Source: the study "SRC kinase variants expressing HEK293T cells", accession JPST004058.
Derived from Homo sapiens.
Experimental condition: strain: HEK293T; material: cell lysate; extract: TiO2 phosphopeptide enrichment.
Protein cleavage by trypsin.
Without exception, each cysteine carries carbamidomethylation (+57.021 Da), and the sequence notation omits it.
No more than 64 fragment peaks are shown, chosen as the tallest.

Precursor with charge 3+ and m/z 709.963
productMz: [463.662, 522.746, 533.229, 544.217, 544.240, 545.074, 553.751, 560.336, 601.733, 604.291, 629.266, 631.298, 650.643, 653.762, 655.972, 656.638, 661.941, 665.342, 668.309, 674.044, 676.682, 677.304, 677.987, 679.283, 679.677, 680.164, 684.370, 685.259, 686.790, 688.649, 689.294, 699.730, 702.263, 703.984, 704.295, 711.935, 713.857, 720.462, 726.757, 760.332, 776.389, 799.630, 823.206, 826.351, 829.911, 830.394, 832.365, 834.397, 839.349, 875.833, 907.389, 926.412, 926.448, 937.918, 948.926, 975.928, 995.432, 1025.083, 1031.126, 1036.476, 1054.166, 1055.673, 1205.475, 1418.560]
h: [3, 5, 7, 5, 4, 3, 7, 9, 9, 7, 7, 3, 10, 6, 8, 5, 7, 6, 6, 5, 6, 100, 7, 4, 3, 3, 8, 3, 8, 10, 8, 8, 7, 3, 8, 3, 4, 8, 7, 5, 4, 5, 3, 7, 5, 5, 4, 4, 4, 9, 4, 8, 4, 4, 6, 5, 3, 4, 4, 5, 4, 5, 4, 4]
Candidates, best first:
  HGLAHDEM[Oxidation]KS[Phospho]PREPGY[Phospho]K - 0.90
Formula: C84H132N26O33P2S
Explained intensity: 35%
Backbone bonds with an ion: 5 of 16
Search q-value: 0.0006
Protein's organism: Homo sapiens
Peak identities: 544.217 y4 | 601.733 b10++ | 631.298 b6 | 677.304 prec-H3PO4+++ | 704.295 prec-NH3+++ | 760.332 b7 | 826.351 y13-H3PO4++ | 832.365 b14-H2O++ | 907.389 b8 | 926.412 y7 | 995.432 y8-H3PO4